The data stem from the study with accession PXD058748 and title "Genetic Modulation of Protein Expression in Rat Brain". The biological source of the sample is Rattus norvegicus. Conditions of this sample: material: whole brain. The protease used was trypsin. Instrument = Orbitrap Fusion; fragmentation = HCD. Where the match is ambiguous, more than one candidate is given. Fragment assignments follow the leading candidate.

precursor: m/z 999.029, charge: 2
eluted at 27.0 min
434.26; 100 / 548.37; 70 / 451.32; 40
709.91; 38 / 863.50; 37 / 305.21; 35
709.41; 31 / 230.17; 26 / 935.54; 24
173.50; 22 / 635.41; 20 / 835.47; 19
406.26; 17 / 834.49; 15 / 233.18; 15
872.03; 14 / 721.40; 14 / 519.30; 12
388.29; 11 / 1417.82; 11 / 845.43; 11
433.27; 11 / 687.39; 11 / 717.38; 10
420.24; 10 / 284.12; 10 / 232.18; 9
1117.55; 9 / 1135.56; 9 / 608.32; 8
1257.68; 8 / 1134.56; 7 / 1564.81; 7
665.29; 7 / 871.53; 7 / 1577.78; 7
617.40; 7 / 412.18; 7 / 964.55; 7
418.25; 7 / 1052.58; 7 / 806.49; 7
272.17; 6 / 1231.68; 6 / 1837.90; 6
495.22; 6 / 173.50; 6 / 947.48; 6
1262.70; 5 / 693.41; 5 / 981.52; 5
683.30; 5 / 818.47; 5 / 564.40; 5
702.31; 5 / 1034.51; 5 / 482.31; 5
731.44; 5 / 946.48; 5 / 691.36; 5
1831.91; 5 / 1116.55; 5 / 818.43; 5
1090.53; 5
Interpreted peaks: 434.26 [b1] | 548.37 [y2] | 451.32 [y1] | 863.50 [y5] | 305.21 [intact tag] | 635.41 [y3] | 406.26 [a1] | 845.43 [b5] | 717.38 [b4] | 284.12 [internal-PGE] | 1135.56 [b8 13C] | 1134.56 [b8] | 617.40 [y3-H2O] | 412.18 [internal-PGEQ] | 964.55 [y6] | 947.48 [b6 13C] | 946.48 [b6] | 1116.55 [b8-H2O]
Potential peptides:
  [TMTpro]-EPGEQTSTPMSPK[TMTpro] | 0.99
PTMs: a TMTpro tag on the N-terminus and a TMTpro tag on K13; Molecular formula: C73[13C]14H143N17[15N]4O29S; Monoisotopic mass: 1996.0432 Da; Explained intensity: 46%; Backbone bonds with an ion: 9 of 12; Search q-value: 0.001; Taxon: Rattus norvegicus